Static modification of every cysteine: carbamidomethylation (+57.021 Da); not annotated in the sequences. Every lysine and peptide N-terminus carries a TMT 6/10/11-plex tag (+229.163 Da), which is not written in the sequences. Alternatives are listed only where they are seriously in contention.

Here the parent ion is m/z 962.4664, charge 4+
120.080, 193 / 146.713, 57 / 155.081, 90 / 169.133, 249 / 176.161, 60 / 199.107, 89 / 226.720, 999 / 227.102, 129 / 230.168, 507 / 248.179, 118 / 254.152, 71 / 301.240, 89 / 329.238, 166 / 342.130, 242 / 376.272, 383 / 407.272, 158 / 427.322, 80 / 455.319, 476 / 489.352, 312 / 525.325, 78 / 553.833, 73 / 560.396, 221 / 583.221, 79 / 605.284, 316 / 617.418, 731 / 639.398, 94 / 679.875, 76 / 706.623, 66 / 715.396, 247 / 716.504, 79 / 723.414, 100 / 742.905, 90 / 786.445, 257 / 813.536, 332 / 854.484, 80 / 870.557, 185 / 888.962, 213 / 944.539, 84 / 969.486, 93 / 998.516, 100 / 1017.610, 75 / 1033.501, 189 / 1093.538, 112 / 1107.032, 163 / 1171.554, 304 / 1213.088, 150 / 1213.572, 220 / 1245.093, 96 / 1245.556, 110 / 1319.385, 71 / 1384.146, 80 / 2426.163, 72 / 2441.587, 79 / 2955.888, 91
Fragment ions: 376.272: y1; 489.352: y2; 560.396: y3; 617.418: y4; 813.536: y6; 407.272: y6++; 870.557: y7; 679.875: y11++; 329.238: b1; 715.396: b4; 786.445: b5; 998.516: b7; 742.905: b9++; 888.962: b11++; 1033.501: b13++; 1107.032: b14++; 1171.554: b15++; 301.240: a1; 155.081: internal GP; 199.107: internal PE-CO; 227.102: internal PE; 254.152: internal GPV; 342.130: internal PDE; 120.080: immonium F; 230.168: intact tag
Proposed peptide: VWAEAPDEKYECEFEM(ox)PEDFGPVGAIK
Est. probability: 90%
PTMs: oxidation on M16
Mass error: -10.7 ppm
Explained intensity: 56%
Observed mass: 3845.836 Da

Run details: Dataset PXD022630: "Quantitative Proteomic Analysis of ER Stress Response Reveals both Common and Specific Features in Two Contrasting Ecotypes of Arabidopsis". The sample comes from Arabidopsis thaliana. Experimental condition: material: whole seedlings. Protease used: trypsin. Note that the data were acquired on Q Exactive with HCD fragmentation.